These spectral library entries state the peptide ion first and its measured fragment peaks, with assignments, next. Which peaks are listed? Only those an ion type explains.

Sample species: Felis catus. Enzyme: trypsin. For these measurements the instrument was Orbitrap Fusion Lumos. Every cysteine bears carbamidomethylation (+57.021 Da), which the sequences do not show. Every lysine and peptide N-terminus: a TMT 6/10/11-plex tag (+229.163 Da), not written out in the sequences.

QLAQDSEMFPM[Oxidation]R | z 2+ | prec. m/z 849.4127
Peak: 120.080, Intensity: 16 = Imm-F
Peak: 175.118, Intensity: 52 = y1
Peak: 230.169, Intensity: 121 = intact tag
Peak: 330.231, Intensity: 44 = a1
Peak: 355.206, Intensity: 32 = y3-CH4SO
Peak: 358.226, Intensity: 87 = b1
Peak: 443.315, Intensity: 29 = a2
Peak: 471.311, Intensity: 57 = b2
Peak: 542.348, Intensity: 45 = b3
Peak: 633.311, Intensity: 41 = y5-CH4SO
Peak: 670.406, Intensity: 36 = b4
Peak: 785.423, Intensity: 183 = b5
Peak: 817.408, Intensity: 999 = precursor-CH4SO²⁺
Peak: 1001.500, Intensity: 104 = b7
Peak: 1132.537, Intensity: 65 = b8
Peak: 1163.502, Intensity: 69 = y10-CH4SO
Peak: 1251.611, Intensity: 60 = a9
Peak: 1276.584, Intensity: 71 = y11-CH4SO
Peak: 1279.601, Intensity: 69 = b9
How sure: 98%

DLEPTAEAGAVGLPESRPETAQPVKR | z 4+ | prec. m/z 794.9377
Peak: 102.054, Intensity: 85 = Imm-E
Peak: 175.119, Intensity: 146 = y1
Peak: 230.169, Intensity: 327 = intact tag
Peak: 345.198, Intensity: 189 = b1
Peak: 458.279, Intensity: 298 = b2
Peak: 484.249, Intensity: 184 = int RPET
Peak: 499.960, Intensity: 244 = y11³⁺
Peak: 559.329, Intensity: 124 = a3
Peak: 575.326, Intensity: 248 = y13³⁺
Peak: 587.322, Intensity: 999 = b3
Peak: 688.726, Intensity: 151 = y17³⁺
Peak: 731.411, Intensity: 153 = y19³⁺
Peak: 749.437, Intensity: 144 = y11²⁺
Peak: 767.412, Intensity: 290 = b5-H2O
Peak: 785.420, Intensity: 433 = b5
Peak: 790.437, Intensity: 201 = precursor-H2O⁴⁺
Peak: 853.975, Intensity: 282 = y13-NH3²⁺
Peak: 856.460, Intensity: 262 = b6
Peak: 862.482, Intensity: 871 = y13²⁺
Peak: 864.146, Intensity: 237 = y23³⁺
Peak: 939.027, Intensity: 259 = y15-NH3²⁺
Peak: 947.535, Intensity: 925 = y15²⁺
Peak: 985.494, Intensity: 286 = b7
Peak: 988.552, Intensity: 202 = y16-NH3²⁺
Peak: 997.071, Intensity: 719 = y16²⁺
Peak: 1032.585, Intensity: 198 = y17²⁺
Peak: 1061.100, Intensity: 815 = y18²⁺
Peak: 1096.616, Intensity: 394 = y19²⁺
Peak: 1161.136, Intensity: 207 = y20²⁺
Peak: 1184.589, Intensity: 144 = b10
Peak: 1254.719, Intensity: 167 = y9
Peak: 1295.701, Intensity: 173 = y23²⁺
How sure: 99%

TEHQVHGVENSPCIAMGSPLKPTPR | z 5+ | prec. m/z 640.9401
Peak: 110.071, Intensity: 118 = Imm-H
Peak: 133.043, Intensity: 50 = Imm-C(cam)
Peak: 175.119, Intensity: 117 = y1
Peak: 230.096, Intensity: 91 = int PC-CO
Peak: 230.170, Intensity: 332 = intact tag
Peak: 255.145, Intensity: 58 = y2-NH3
Peak: 258.091, Intensity: 55 = int PC
Peak: 272.173, Intensity: 62 = y2
Peak: 363.191, Intensity: 77 = b4²⁺
Peak: 412.728, Intensity: 64 = b5²⁺
Peak: 460.259, Intensity: 73 = b2
Peak: 470.271, Intensity: 113 = y4
Peak: 481.256, Intensity: 162 = b6²⁺
Peak: 509.767, Intensity: 279 = b7²⁺
Peak: 519.338, Intensity: 361 = y7²⁺
Peak: 559.301, Intensity: 170 = b8²⁺
Peak: 562.855, Intensity: 88 = y8²⁺
Peak: 591.364, Intensity: 855 = y9²⁺
Peak: 623.824, Intensity: 147 = b9²⁺
Peak: 656.884, Intensity: 701 = y10²⁺
Peak: 680.844, Intensity: 423 = b10²⁺
Peak: 692.403, Intensity: 999 = y11²⁺
Peak: 715.354, Intensity: 676 = b11-H2O²⁺
Peak: 724.361, Intensity: 563 = b11²⁺
Peak: 748.945, Intensity: 342 = y12²⁺
Peak: 824.446, Intensity: 195 = b5
Peak: 828.962, Intensity: 120 = y13²⁺
Peak: 844.386, Intensity: 53 = b13-NH3²⁺
Peak: 852.902, Intensity: 295 = b13²⁺
Peak: 877.482, Intensity: 86 = y14²⁺
Peak: 944.957, Intensity: 57 = b15²⁺
Peak: 961.510, Intensity: 124 = b6
Peak: 1181.723, Intensity: 75 = y9
How sure: 99%